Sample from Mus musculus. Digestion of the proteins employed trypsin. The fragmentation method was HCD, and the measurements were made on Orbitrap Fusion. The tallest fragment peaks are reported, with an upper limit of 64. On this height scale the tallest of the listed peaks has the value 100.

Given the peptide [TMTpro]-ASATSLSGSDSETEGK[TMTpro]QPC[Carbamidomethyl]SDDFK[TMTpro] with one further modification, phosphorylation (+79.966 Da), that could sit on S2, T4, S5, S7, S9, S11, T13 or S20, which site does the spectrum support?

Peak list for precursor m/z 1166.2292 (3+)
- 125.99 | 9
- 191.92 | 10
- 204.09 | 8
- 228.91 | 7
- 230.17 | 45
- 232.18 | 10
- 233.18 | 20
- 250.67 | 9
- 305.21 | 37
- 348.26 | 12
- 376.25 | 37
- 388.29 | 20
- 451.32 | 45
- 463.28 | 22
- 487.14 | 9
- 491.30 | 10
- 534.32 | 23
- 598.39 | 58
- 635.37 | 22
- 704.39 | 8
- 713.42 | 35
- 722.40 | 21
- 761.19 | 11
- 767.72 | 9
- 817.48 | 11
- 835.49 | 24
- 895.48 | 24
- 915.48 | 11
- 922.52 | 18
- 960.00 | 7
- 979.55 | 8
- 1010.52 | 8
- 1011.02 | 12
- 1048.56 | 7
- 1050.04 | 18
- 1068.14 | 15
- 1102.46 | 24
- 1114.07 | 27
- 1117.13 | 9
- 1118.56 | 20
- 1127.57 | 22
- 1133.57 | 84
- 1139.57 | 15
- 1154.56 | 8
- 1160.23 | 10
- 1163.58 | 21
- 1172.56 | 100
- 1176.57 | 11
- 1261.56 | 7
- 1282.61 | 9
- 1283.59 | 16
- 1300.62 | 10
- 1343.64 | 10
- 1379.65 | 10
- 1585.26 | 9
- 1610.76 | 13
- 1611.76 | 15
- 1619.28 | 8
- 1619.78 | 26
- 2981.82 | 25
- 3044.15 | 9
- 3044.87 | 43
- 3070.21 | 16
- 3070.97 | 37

The location is S9: [TMTpro]-ASATSLSGS[Phospho]DSETEGK[TMTpro]QPC[Carbamidomethyl]SDDFK[TMTpro]. The evidence from b7 at 922.52 and b8 at 979.55 fits S9 and not S7. The evidence from y14++ at 1118.56 and b10 at 1261.56 fits S9 and not S11. b5 at 722.40, b6 at 835.49 and b7 at 922.52 can be explained by S9 but not by S5.

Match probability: 98%
Fragment assignments: {"305.21": "whole tag", "348.26": "a1", "376.25": "b1", "451.32": "y1", "463.28": "b2", "534.32": "b3", "598.39": "y2", "635.37": "b4", "704.39": "b5-H2O", "713.42": "y3", "722.40": "b5", "817.48": "b6-H2O", "835.49": "b6", "895.48": "y10++", "915.48": "y5", "922.52": "b7", "960.00": "y11++", "979.55": "b8", "1010.52": "y12++", "1011.02": "y12++ iso1", "1048.56": "b9-H3PO4", "1050.04": "b16-H3PO4++", "1114.07": "b17-H3PO4++", "1118.56": "y14++", "1133.57": "p-H3PO4+++", "1160.23": "p-H2O+++", "1163.58": "b10-H3PO4", "1172.56": "y7", "1261.56": "b10", "1282.61": "y8-H2O", "1283.59": "y8-NH3", "1300.62": "y8", "1343.64": "b21-H3PO4++"}